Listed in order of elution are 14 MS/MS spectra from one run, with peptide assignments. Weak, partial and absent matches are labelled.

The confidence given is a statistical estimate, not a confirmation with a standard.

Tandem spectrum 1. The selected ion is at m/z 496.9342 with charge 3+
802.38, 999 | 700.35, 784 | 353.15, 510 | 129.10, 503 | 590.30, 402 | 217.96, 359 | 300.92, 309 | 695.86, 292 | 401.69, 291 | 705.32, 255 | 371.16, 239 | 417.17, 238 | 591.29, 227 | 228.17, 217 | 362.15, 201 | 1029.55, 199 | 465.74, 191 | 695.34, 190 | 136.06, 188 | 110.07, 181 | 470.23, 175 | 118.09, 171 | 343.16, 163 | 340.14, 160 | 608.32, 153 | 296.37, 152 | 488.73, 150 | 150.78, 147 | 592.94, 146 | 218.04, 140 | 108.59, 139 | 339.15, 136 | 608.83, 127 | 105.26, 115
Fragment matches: b4-H2O at 343.16; y7^2+ at 401.69; y8^2+ at 465.74; y5 at 590.30; y11^2+ at 608.32; y13^2+ at 695.34; y6 at 705.32; y7 at 802.38; y9 at 1029.55
Candidate peptides:
  VSSSVVKPN[Deamidated]NEATR | very likely, 95%
Protein: Large ribosomal subunit protein uL30 (rpmD, A0AB35G0S4) | Species: Leuconostoc gelidum | Measured neutral mass: 1487.781 Da

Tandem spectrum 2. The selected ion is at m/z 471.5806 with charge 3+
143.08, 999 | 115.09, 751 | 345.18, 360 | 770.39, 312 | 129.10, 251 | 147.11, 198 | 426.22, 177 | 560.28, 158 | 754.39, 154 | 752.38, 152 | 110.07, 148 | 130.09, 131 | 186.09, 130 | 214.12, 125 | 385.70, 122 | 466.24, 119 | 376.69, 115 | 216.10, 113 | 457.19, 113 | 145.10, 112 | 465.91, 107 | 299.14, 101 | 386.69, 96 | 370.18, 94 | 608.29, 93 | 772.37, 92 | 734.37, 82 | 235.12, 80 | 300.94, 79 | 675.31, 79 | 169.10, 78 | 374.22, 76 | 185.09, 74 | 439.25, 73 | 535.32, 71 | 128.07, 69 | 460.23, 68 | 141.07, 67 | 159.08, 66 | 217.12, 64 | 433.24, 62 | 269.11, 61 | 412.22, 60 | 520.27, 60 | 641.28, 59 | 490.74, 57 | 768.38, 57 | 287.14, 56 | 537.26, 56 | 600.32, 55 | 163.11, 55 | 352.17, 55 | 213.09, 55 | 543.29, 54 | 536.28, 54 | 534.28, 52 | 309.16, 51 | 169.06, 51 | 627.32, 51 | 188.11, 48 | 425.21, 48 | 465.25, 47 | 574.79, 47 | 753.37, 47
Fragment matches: imm. H at 110.07; a2 at 115.09; y1-H2O at 129.10; y1-NH3 at 130.09; b2 at 143.08; y3^2+ at 145.10; y1 at 147.11; internal-AN at 186.09; internal-NT-CO at 188.11; b3 at 214.12; internal-NT at 216.10; y5^2+ at 217.12; internal-ANT at 287.14; y8-H2O^2+ at 376.69; y8^2+ at 385.70; y5 at 433.24; internal-TLPH[Oxidation] at 465.25; p-NH3^3+ at 465.91; p-NH3^3+ M+1 at 466.24; b10^2+ at 490.74; y6 at 520.27; y11-H2O^2+ at 534.28; y11^2+ at 543.29; y12^2+ at 600.32; y13-NH3^2+ at 627.32; y8-H2O at 752.38; y8-NH3 at 753.37; y8 at 770.39
Candidate peptides:
  AAANTTLPH[Oxidation]SSGAAK | toss-up, 45%
  AAANTTLP[Oxidation]HSSGAAK | long shot, 30%
The peaks do not settle the modification site.
Measured neutral mass: 1411.720 Da

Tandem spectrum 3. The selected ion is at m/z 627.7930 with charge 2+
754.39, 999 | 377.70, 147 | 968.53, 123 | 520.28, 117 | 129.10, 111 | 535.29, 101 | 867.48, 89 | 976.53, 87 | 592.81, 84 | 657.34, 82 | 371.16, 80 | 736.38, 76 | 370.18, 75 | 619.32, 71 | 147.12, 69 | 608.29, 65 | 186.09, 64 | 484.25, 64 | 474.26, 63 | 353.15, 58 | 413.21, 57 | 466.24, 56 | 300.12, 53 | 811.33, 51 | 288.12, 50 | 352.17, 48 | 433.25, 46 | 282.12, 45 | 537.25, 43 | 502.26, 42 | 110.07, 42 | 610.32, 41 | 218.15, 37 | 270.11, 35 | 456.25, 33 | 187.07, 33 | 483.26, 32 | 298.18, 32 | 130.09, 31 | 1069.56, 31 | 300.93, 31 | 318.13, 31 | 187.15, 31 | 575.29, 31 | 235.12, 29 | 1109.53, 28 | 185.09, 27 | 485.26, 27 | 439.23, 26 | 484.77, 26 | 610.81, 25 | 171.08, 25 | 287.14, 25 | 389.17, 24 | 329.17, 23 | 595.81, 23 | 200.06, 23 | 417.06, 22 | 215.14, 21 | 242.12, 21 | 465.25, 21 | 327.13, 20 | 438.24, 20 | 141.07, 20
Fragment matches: no ion series assigned
Candidate peptides: unknown
Measured neutral mass: 1253.571 Da

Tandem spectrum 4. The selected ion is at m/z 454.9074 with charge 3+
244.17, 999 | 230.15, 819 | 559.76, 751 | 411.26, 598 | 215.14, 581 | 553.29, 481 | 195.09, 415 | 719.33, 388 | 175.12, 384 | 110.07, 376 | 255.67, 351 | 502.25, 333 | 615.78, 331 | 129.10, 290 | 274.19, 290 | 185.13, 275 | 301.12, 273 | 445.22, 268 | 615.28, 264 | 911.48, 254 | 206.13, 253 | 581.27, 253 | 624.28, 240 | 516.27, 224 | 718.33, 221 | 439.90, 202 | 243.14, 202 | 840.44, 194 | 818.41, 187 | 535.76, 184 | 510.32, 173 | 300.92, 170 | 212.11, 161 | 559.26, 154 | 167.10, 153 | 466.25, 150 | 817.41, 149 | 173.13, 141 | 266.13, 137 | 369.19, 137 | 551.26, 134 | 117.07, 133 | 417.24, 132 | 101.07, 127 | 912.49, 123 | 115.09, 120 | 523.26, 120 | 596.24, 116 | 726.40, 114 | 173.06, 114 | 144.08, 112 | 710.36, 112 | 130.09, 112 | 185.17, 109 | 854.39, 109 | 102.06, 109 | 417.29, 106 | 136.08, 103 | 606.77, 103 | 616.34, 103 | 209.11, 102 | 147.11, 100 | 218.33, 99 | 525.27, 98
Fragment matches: imm. H at 110.07; a1 at 117.07; y1 at 175.12; y3^2+ at 206.13; a2 at 230.15; y4^2+ at 255.67; internal-GHA at 266.13; y2 at 274.19; y3 at 411.26; y4 at 510.32; y9-NH3^2+ at 516.27; b5 at 523.26; y10^2+ at 553.29; y6 at 726.40; y7 at 840.44; y8 at 911.48
Candidate peptides:
  [Carbamidomethyl]-SIGHANTDVHVR | toss-up, 60%
  SIGH[Carbamidomethyl]ANTDVHVR | long shot, 10%
The peaks do not settle the modification site.
Measured neutral mass: 1361.700 Da

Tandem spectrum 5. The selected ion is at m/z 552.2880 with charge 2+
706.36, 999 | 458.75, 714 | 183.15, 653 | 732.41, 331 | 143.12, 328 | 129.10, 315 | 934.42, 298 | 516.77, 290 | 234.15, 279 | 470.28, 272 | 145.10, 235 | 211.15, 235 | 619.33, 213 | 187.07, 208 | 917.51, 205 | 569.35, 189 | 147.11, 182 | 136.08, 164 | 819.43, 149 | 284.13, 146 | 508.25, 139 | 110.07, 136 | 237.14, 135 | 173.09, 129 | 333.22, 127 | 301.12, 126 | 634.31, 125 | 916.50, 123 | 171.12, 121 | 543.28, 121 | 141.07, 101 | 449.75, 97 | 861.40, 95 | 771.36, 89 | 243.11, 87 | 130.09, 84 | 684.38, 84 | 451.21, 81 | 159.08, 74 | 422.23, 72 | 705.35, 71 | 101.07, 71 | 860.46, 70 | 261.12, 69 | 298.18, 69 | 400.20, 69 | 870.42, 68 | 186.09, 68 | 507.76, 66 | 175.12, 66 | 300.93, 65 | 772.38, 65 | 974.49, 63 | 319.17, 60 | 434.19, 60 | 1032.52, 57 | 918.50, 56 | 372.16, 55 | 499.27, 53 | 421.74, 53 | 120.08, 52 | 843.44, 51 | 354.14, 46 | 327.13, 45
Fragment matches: imm. Q at 101.07; a2 at 159.08; y1 at 175.12; b2 at 187.07; b3 at 284.13; internal-PIS at 298.18; y9-H2O^2+ at 449.75; y9^2+ at 458.75; y10-NH3^2+ at 507.76; y6 at 619.33; y7 at 706.36; y8 at 819.43; y9 at 916.50; y9 M+1 at 917.51
Candidate peptides:
  ADPISGQTTGR picked at isotope +1 | near certain, 99%
Measured neutral mass: 1102.561 Da (M+1 peak)

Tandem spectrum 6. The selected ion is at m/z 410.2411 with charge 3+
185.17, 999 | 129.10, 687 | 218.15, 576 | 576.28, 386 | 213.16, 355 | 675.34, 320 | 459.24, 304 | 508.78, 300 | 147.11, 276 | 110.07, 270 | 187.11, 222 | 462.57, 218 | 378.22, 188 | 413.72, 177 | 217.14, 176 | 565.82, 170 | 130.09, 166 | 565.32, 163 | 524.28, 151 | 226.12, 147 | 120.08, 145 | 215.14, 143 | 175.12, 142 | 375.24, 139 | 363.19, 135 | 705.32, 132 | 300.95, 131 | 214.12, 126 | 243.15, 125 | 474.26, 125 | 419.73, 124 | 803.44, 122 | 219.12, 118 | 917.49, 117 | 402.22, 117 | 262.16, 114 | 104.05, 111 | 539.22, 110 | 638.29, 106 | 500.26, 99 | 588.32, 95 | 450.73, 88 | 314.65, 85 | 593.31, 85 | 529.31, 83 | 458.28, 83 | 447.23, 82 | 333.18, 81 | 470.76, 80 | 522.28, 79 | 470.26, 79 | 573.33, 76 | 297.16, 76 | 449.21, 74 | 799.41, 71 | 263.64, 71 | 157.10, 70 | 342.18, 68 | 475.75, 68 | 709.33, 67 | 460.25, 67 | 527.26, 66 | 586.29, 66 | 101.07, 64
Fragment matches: y1-H2O at 129.10; y1-NH3 at 130.09; y1 at 147.11; a2 at 185.17; b2 at 213.16; y2 at 218.15; y3 at 333.18; y7^2+ at 402.22; y4 at 447.23; y8-NH3^2+ at 450.73; y8^2+ at 459.24; y9-NH3^2+ at 500.26; y9^2+ at 508.78; y10^2+ at 565.32; y10^2+ M+1 at 565.82; y6 at 675.34; y7 at 803.44; y8 at 917.49
Candidate peptides:
  VLVNKVENN[Deamidated]AK | near certain, 98%
Measured neutral mass: 1227.701 Da

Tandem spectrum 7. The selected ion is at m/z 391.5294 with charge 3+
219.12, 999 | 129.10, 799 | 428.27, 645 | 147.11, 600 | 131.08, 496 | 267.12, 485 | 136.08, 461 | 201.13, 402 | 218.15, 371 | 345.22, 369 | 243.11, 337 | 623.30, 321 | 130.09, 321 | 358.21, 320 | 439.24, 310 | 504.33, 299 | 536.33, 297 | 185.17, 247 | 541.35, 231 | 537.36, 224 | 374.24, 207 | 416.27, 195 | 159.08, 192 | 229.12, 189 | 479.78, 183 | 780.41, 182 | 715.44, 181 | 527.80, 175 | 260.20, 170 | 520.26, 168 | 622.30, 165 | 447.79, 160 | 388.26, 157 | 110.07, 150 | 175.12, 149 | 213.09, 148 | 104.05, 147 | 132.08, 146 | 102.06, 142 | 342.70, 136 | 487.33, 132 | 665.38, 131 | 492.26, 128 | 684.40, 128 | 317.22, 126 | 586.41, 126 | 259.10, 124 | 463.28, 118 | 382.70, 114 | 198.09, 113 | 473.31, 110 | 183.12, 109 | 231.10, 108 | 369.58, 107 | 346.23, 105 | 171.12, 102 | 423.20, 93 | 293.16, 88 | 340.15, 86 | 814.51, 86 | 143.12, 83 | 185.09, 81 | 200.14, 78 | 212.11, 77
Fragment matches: imm. M at 104.05; imm. H at 110.07; y1-H2O at 129.10; y1-NH3 at 130.09; y2^2+ at 131.08; imm. Y at 136.08; y1 at 147.11; a2 at 267.12; y3 at 358.21; internal-DGLH at 423.20; y8^2+ at 439.24; internal-PDGLH at 520.26; y6 at 665.38; y7 at 780.41
Candidate peptides:
  YMPDGLHPNK picked at isotope +1 | near certain, 99%
Measured neutral mass: 1171.566 Da (M+1 peak)

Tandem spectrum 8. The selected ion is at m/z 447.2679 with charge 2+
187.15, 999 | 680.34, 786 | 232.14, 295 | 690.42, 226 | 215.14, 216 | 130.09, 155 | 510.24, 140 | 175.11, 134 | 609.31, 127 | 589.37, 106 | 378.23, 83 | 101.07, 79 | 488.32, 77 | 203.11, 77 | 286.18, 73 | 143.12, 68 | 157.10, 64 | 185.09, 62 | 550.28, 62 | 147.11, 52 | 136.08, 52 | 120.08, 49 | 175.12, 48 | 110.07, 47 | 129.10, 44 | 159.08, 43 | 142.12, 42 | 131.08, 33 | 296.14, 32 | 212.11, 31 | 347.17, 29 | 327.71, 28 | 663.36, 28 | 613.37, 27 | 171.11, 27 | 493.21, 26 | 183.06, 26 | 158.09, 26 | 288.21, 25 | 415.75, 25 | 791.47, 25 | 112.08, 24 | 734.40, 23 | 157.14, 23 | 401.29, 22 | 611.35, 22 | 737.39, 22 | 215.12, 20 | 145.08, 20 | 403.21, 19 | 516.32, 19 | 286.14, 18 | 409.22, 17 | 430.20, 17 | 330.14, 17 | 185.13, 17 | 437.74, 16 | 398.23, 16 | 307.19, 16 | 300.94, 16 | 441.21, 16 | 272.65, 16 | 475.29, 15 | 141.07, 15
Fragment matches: y1-NH3 at 158.09; a2 at 175.11; y1 at 175.12; b2-H2O at 185.09; b2 at 203.11; b3-H2O at 286.14; y2 at 288.21; y3 at 401.29; y4 at 488.32; y5 at 589.37; y6 at 690.42; y7 at 791.47
Candidate peptides:
  TTTTSLIR picked at isotope +1 | near certain, 99%
Measured neutral mass: 892.521 Da (M+1 peak)

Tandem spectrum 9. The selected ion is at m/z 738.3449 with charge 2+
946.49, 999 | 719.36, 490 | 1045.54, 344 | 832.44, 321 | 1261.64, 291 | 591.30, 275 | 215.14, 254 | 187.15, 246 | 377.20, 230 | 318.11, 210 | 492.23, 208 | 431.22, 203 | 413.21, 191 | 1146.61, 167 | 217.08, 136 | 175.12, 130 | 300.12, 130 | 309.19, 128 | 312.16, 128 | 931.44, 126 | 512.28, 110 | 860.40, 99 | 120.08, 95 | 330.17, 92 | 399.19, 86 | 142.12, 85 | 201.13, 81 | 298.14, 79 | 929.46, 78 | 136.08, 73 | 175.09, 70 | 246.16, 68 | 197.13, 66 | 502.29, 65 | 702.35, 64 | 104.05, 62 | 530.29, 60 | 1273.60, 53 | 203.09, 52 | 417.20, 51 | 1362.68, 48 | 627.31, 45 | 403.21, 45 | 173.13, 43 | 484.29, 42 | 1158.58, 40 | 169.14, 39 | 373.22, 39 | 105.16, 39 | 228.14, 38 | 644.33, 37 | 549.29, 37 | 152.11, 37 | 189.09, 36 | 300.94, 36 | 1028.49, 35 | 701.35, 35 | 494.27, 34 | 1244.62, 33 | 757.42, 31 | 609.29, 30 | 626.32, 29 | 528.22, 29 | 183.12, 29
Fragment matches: imm. M at 104.05; a2 at 175.09; y1 at 175.12; b2 at 203.09; b3 at 318.11; y3 at 377.20; b5-NH3 at 528.22; y5 at 549.29; y8 at 860.40; y9 at 931.44; y11 at 1158.58; y12 at 1273.60
Candidate peptides:
  MADLNAN[Ammonia-loss]DVTAAMR | long shot, 35%
Measured neutral mass: 1474.675 Da

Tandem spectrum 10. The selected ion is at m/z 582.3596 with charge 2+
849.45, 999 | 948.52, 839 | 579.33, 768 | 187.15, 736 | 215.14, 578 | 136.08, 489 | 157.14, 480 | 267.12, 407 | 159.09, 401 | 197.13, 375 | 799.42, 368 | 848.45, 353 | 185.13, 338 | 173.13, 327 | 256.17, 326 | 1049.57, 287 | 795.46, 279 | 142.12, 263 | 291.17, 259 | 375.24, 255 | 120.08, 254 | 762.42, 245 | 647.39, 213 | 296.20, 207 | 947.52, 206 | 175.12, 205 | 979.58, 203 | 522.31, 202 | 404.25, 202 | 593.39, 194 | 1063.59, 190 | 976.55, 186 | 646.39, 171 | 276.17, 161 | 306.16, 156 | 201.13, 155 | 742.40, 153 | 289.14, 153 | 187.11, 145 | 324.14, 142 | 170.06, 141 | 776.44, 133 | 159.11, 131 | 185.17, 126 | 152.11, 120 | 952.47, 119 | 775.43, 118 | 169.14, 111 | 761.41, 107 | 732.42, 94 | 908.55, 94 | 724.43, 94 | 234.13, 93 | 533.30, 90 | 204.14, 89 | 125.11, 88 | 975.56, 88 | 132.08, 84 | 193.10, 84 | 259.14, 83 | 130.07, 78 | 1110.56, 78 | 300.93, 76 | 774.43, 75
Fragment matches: a2 at 157.14; b2 at 185.13; b3 at 256.17; y5 at 593.39; y6 at 724.43; y7 at 795.46; y8 at 908.55; y9 at 979.58
Candidate peptides:
  AIAIAMPHVIK | toss-up, 55%
Measured neutral mass: 1162.705 Da

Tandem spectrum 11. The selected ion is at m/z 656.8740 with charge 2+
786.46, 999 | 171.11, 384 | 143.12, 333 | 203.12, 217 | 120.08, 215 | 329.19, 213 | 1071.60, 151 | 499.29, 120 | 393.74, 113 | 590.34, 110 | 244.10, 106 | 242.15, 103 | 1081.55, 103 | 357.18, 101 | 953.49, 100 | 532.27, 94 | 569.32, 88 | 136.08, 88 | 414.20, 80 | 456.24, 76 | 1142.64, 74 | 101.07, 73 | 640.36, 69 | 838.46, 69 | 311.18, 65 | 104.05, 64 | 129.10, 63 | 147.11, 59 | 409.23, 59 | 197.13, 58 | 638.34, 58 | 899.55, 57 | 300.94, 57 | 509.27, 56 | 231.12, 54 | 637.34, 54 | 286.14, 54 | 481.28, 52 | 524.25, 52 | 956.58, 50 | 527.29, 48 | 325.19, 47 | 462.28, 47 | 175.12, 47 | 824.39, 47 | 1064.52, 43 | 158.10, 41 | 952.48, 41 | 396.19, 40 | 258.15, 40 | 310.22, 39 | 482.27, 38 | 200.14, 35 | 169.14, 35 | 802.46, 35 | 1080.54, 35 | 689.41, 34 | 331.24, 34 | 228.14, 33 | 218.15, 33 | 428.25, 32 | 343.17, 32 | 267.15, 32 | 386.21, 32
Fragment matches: imm. M at 104.05; y1-H2O at 129.10; a2 at 143.12; y1 at 147.11; internal-PV-CO at 169.14; b2 at 171.11; internal-PV at 197.13; y2-H2O at 200.14; y2 at 218.15; internal-VGA at 228.14; b3 at 242.15; internal-AN[Deamidated]G at 244.10; internal-N[Deamidated]GI at 286.14; internal-IPV at 310.22; internal-PVGA at 325.19; a4 at 329.19; y3 at 331.24; b4 at 357.18; a5 at 386.21; y8^2+ at 393.74; b5-H2O at 396.19; b5 at 414.20; y4 at 462.28; a6 at 499.29; b6-H2O at 509.27; b6 at 527.29; internal-PVGAML at 569.32; y6 at 590.34; y7 at 689.41; y8 at 786.46; y9 at 899.55; y10 at 956.58; y11 at 1071.60; y12 at 1142.64
Candidate peptides:
  GLAN[Deamidated]GIPVGAMLAK | near certain, 99%
Measured neutral mass: 1311.733 Da

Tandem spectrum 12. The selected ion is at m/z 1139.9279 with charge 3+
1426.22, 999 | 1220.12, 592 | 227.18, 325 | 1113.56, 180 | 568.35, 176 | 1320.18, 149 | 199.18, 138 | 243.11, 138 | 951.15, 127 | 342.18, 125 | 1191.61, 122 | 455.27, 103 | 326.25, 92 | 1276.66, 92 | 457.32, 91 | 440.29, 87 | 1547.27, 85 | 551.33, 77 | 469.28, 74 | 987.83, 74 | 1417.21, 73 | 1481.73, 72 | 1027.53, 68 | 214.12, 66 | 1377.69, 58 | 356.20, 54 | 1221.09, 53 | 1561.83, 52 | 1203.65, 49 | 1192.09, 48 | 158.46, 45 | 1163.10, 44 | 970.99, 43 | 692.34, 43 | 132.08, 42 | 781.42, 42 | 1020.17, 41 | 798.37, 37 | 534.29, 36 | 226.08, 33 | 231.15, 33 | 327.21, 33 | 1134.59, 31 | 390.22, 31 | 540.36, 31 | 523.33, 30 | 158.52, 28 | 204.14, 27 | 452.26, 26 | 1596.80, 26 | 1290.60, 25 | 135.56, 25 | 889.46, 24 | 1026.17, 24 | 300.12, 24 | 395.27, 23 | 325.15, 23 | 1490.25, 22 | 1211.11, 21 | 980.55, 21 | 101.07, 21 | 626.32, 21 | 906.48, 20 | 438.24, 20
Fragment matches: no ion series assigned
Candidate peptides: no reliable match
Measured neutral mass: 3416.762 Da

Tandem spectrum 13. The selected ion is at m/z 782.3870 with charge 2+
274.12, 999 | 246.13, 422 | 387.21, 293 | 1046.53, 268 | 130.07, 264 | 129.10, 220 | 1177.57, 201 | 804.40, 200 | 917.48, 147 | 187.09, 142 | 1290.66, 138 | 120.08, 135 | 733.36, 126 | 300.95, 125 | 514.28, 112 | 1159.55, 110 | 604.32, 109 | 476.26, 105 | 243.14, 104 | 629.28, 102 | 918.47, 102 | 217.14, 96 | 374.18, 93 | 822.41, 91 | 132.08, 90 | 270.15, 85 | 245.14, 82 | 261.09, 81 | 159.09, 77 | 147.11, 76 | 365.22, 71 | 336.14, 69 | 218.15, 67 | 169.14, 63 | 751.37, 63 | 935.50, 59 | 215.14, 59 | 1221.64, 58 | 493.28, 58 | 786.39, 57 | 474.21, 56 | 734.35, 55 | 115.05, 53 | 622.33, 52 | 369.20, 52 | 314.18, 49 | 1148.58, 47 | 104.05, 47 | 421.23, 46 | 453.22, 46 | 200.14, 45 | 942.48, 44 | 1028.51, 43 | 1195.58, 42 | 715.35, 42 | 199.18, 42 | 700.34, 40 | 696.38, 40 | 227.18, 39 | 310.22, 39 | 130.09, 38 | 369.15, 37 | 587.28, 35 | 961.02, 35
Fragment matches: imm. M at 104.05; imm. F at 120.08; y1-H2O at 129.10; y1-NH3 at 130.09; y1 at 147.11; imm. W at 159.09; y2-H2O at 200.14; internal-EL-CO at 215.14; internal-LM-CO at 217.14; y2 at 218.15; internal-EL at 243.14; internal-LM at 245.14; a2 at 246.13; internal-ME at 261.09; b2 at 274.12; internal-ELA at 314.18; y3 at 365.22; internal-E[Dehydrated]EQ at 369.15; b3-H2O at 369.20; internal-LME at 374.18; b3 at 387.21; y4-NH3 at 476.26; y4 at 493.28; y5-H2O at 604.32; y5 at 622.33; b5-H2O at 629.28; y6-H2O at 715.35; y6 at 733.36; y7-H2O at 786.39; y7 at 804.40; y8 at 917.48; y9-H2O at 1028.51; y9 at 1046.53; y10-H2O at 1159.55; y10 at 1177.57; y11 at 1290.66
Candidate peptides:
  SWLMELAE[Dehydrated]EQFAK | likely, 65%
  SWLMELAEE[Dehydrated]QFAK | long shot, 15%
  SWLME[Dehydrated]LAEEQFAK | long shot, 10%
The peaks do not settle the modification site.
Protein: Decarboxylating 6-phosphogluconate dehydrogenase (gnd, A0AB35G114) | Species: Leuconostoc gelidum | Measured neutral mass: 1562.759 Da

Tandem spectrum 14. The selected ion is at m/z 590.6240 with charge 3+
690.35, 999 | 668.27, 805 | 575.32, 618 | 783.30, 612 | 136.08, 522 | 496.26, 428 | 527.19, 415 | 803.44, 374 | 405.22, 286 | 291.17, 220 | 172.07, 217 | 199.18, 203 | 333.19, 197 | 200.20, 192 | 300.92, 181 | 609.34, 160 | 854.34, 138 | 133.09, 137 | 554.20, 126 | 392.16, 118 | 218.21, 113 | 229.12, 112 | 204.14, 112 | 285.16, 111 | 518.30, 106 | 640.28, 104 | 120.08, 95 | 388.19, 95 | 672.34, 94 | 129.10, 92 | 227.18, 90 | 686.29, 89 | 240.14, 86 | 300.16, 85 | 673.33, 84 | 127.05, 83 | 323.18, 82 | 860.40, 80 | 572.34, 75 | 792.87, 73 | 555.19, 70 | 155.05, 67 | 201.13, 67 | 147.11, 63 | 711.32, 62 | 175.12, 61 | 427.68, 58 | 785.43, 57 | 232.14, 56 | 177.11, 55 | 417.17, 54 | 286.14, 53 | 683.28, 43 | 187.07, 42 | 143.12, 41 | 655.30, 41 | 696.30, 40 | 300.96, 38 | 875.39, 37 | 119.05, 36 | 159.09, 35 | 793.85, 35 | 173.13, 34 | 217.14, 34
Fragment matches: y1-H2O at 129.10; y1 at 147.11; b2-NH3 at 155.05; b2 at 172.07; internal-DA at 187.07; internal-II-CO at 199.18; internal-ID-CO at 201.13; y2 at 204.14; internal-II at 227.18; internal-ID at 229.12; b3 at 285.16; internal-IDG at 286.14; y3 at 291.17; internal-IDA at 300.16; y4-NH3 at 388.19; y4 at 405.22; y5 at 518.30; a5 at 527.19; b5 at 555.19; y6 at 575.32; b6 at 668.27; y7-H2O at 672.34; y7-NH3 at 673.33; y7 at 690.35; b7 at 783.30; y8-H2O at 785.43; y8 at 803.44; b8 at 854.34
Candidate peptides:
  GNLMDIDAIIDGLNSGK plus an aluminium ion in place of three protons (+23.958 Da), site not determined | very likely, 90%
Measured neutral mass: 1768.850 Da

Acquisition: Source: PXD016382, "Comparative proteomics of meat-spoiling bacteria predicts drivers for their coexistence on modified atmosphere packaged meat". Experimental condition: material: bacterial cells; medium: meat simulation medium; time: exponential growth phase. The digest was prepared with trypsin. Instrument: Q Exactive HF-X (fragmentation by HCD).